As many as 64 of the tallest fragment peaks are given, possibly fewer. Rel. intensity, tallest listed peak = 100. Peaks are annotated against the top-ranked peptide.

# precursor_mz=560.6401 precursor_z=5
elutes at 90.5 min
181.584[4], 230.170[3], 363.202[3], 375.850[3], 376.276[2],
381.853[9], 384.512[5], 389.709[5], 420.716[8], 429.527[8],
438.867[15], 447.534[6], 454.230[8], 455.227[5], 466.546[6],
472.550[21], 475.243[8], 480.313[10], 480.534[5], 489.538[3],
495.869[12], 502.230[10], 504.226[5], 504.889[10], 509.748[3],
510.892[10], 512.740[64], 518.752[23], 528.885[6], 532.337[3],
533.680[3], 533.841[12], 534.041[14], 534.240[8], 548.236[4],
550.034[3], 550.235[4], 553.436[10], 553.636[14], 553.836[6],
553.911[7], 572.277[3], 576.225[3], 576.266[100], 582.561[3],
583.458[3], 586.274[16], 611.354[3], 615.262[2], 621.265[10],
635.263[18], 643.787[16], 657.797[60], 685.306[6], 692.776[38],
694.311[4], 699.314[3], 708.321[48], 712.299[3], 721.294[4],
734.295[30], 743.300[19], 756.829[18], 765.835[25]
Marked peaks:
mz,ion
389.709,y5++
454.230,y6++
518.752,y7++
576.266,y8++
384.512,y8+++
657.797,y9++
438.867,y9+++
708.321,y10++
472.550,y10+++
765.835,y11++
510.892,y11+++
480.313,b2
611.354,b3
363.202,b4++
420.716,b5++
635.263,b8++
692.776,b9++
743.300,b10++
509.748,y7-H2O++
699.314,y10-H2O++
756.829,y11-H2O++
455.227,b6-H3PO4++
512.740,b7-H3PO4++
586.274,b8-H3PO4++
643.787,b9-H3PO4++
694.311,b10-H3PO4++
734.295,b10-H2O++
230.170,cleaved tag
Suggested sequence: [TMT6plex]-LHMNDS[Phospho]DFDTYDEEHFYRR
Estimated probability: 0.99
Modified residues: a TMT 6/10/11-plex tag on the N-terminus and phosphorylation on S6 | Chemical formula: C116[13C]4H169N31[15N]O42PS | Calculated mass: 2798.1635 Da | Mass error: +0.2 ppm | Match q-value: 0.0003 | Protein match: Tripartite motif protein, putative (PF3D7_1307900, Q8IEN6) | Protein positions: 406-424 | Species: Plasmodium falciparum | Measured neutral mass: 2798.164 Da | Order taken from the database: L1-H2, S6-F8, H15-R19

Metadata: The sample under study is from Plasmodium falciparum 3D7. Experimental condition: strain: 3D7 DiCre PP7-HA:loxP; material: schizonts (saponin-lysed parasite pellet); medium: RPMI 1640 with Albumax II in human erythrocytes; extract: SMOAC phosphopeptide enrichment, basic reversed-phase fractionation; tmt channels: vehicle (DMSO) vs rapamycin-induced PP7 disruption, 5 each; fraction: fraction 4. Protein cleavage by trypsin. Measured on Orbitrap Eclipse (CID).